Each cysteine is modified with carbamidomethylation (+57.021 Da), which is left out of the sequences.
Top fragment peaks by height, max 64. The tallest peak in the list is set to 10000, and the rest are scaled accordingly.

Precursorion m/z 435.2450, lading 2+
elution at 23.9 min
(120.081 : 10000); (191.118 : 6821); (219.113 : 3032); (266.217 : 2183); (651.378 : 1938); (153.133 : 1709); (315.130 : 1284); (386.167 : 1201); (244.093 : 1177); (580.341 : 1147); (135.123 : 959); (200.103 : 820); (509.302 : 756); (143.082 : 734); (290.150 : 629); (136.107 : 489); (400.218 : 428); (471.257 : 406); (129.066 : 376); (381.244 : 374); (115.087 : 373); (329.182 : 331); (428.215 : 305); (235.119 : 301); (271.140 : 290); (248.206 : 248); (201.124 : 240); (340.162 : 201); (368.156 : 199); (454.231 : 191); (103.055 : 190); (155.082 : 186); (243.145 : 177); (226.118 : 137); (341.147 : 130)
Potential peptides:
1) AFAAGADIK(+6.02) (firm, 99%)
Mods: a heavy SILAC label on K9
Calculated mass: 868.4750 Da
Precursor mass error: +0.5 ppm
Explained intensity: 88%
Backbone bonds with an ion: 6 of 8
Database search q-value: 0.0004
Neutral mass: 868.475 Da
Stretches of unproven order: A1-F2, G5-A6
Peaks accounted for: AA-CO internal (115.087), F immonium (120.081), AG internal (129.066), y1-H2O (135.123), y1-NH3 (136.107), AA internal (143.082), y1 (153.133), a2 (191.118), AAG internal (200.103), b2 (219.113), GAD internal (244.093), y2-H2O (248.206), y2 (266.217), AAGA internal (271.140), b3 (290.150), AGAD internal (315.130), y3 (381.244), y5 (509.302), y6 (580.341), y7 (651.378)

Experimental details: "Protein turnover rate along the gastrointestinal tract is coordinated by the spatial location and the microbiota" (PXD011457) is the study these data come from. Organism of origin: Mus musculus. Sample details: treatment: germ-free. Digestion enzyme: trypsin. Fragmented using HCD.